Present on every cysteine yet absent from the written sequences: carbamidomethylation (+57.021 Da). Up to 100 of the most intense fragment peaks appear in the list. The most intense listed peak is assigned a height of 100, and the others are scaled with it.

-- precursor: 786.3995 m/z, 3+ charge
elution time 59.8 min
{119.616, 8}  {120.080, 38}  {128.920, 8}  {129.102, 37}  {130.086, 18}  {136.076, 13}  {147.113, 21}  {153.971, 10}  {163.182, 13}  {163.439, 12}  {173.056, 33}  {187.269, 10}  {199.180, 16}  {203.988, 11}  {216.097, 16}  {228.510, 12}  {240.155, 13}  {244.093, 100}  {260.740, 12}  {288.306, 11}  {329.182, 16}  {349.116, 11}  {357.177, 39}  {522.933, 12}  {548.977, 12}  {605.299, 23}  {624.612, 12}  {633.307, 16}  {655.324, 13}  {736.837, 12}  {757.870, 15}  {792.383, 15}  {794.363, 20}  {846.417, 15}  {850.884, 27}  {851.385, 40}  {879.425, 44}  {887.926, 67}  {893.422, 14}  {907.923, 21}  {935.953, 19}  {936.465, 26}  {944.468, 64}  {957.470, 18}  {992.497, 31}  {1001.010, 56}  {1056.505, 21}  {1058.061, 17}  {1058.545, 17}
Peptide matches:
- DGAIIIGVFNQAAYDNLVAQVK with a calcium ion in place of two protons (+37.947 Da) (unlocalised) [40%]
Observed mass: 2356.177 Da
Ion assignments:
120.080  imm(F)
129.102  y1-H2O
130.086  y1-NH3
136.076  imm(Y)
147.113  y1
173.056  b2
216.097  a3
244.093  b3
329.182  a4
357.177  b4
887.926  y16^2
935.953  y17-NH3^2
944.468  y17^2
992.497  y18-NH3^2
1001.010  y18^2

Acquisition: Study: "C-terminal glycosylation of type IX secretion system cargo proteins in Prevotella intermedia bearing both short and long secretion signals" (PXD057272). The sample under study is from Prevotella intermedia ATCC 25611 = DSM 20706. The sample: strain: ATCC 25611; medium: brain-heart infusion and tryptic soy broth with hemin, vitamin K and cysteine; time: 24 h growth. The enzyme used for digestion was trypsin. Spectra were acquired on Orbitrap Fusion Lumos.